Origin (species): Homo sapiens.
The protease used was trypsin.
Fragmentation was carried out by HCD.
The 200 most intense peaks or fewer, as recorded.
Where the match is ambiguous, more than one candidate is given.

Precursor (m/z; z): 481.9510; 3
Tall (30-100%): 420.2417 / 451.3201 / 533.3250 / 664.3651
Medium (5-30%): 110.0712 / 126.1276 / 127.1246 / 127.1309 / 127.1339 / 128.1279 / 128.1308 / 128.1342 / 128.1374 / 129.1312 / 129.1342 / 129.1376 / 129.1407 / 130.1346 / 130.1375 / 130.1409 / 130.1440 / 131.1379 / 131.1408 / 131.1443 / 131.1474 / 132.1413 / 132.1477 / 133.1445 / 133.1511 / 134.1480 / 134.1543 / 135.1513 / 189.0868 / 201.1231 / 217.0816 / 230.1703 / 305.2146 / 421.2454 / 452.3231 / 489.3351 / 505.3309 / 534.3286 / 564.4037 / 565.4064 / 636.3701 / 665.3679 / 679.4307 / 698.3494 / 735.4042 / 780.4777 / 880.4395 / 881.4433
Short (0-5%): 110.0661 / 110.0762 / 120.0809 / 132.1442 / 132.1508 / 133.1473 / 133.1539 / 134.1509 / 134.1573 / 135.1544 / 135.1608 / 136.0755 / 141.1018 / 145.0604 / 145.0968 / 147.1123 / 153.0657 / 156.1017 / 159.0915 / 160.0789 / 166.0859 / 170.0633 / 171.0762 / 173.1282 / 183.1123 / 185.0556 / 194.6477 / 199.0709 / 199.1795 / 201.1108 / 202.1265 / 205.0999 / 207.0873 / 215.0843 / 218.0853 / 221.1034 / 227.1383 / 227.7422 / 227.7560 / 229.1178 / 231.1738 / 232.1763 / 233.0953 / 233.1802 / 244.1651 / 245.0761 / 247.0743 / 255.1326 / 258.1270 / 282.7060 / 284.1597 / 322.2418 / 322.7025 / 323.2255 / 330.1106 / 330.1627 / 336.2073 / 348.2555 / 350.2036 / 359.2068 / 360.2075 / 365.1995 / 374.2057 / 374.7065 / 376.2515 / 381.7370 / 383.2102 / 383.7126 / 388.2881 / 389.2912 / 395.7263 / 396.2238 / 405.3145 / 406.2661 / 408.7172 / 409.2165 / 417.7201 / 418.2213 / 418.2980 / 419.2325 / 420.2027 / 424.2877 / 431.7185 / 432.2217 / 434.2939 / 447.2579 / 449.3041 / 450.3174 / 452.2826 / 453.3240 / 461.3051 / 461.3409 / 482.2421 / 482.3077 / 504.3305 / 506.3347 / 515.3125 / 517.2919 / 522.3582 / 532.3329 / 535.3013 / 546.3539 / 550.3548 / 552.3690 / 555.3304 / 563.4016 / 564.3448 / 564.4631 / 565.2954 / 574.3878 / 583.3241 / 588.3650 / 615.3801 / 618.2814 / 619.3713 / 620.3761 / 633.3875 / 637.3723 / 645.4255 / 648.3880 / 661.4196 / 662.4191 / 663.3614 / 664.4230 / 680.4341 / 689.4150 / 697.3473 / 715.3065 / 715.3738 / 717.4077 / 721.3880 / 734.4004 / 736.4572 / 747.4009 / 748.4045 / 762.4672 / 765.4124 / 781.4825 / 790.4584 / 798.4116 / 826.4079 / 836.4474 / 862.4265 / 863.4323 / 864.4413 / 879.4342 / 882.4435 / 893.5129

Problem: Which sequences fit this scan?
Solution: [TMTpro]-DLMTDLK[TMTpro] - firm

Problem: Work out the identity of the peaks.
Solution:
reporter	126.13
reporter	127.12
reporter	127.13
reporter	127.13
reporter	128.13
reporter	128.13
reporter	128.13
reporter	128.14
reporter	129.13
reporter	129.13
reporter	129.14
reporter	129.14
reporter	130.13
reporter	130.14
reporter	130.14
reporter	130.14
reporter	131.14
reporter	131.14
reporter	131.14
reporter	131.15
reporter	132.14
reporter	132.14
reporter	132.15
reporter	132.15
reporter	133.14
reporter	133.15
reporter	133.15
reporter	133.15
reporter	134.15
reporter	134.15
reporter	134.15
reporter	134.16
reporter	135.15
reporter	135.15
reporter	135.16
internal TD-CO	189.09
internal TD-H2O	199.07
internal DL-CO	201.12
internal DL-CO 13C	202.13
internal MT-CO	205.10
internal MT-H2O	215.08
internal TD	217.08
internal TD 13C	218.09
internal DL	229.12
internal MT	233.10
y2++	282.71
intact tag	305.21
y4-H2O++	381.74
b1	420.24
b1 13C	421.25
y1-NH3	434.29
y5-H2O++	447.26
y1	451.32
y1 13C	452.32
y1 13C2	453.32
a2	505.33
a2 13C	506.33
b2-H2O	515.31
b2	533.33
b2 13C	534.33
y2	564.40
y2 13C	565.41
a3	636.37
a3 13C	637.37
y3-H2O	661.42
y3-H2O 13C	662.42
b3	664.37
b3 13C	665.37
y3	679.43
y3 13C	680.43
b4-H2O	747.40
b4-H2O 13C	748.40
y4-H2O	762.47
b4	765.41
y4	780.48
y4 13C	781.48
b5-H2O	862.43
b5-H2O 13C	863.43
b5	880.44
b5 13C	881.44
b5 13C2	882.44
y5-H2O	893.51

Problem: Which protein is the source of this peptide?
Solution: Annexin A6 (ANXA6, P08133), residues 412 to 418.

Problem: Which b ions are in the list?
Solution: b1, b2, b3, b4 and b5.

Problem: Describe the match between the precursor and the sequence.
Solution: From the calculated m/z, 481.9506, an error of +0.8 ppm follows.

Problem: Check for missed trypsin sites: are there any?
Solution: No missed sites.